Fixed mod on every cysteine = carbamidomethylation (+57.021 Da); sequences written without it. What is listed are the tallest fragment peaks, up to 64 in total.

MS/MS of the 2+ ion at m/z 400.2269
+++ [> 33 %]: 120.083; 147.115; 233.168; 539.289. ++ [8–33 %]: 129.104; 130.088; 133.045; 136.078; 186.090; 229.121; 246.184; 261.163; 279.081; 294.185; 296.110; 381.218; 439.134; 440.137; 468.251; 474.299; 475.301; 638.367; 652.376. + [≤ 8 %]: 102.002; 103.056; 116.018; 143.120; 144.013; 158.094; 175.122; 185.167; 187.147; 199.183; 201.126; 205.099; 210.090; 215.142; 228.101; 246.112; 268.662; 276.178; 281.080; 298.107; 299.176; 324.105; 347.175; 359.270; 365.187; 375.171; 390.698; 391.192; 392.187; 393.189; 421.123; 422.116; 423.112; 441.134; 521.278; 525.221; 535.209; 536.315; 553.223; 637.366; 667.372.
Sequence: FIASSFK, 99%
Elemental formula: C39H58N8O10; Calculated mass: 798.4276 Da; Precursor mass error: +14.6 ppm; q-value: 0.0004; Measured neutral mass: 798.439 Da
Marked peaks:
y1	147.115
y2	294.185
y3	381.218
y4	468.251
y5	539.289
y6	652.376
b2	261.163
y1-H2O	129.104
y1-NH3	130.088
y5-H2O	521.278
a2	233.168
ASS-H2O internal	228.101
ASS internal	246.112
F immonium	120.083

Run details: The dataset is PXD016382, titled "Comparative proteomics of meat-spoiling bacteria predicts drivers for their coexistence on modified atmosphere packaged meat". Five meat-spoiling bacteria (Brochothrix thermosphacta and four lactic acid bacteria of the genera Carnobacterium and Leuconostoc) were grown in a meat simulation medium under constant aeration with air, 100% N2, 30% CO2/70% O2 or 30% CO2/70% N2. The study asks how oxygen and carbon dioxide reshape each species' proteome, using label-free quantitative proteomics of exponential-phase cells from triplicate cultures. For digestion, trypsin was used. Instrument: Q Exactive HF-X, HCD.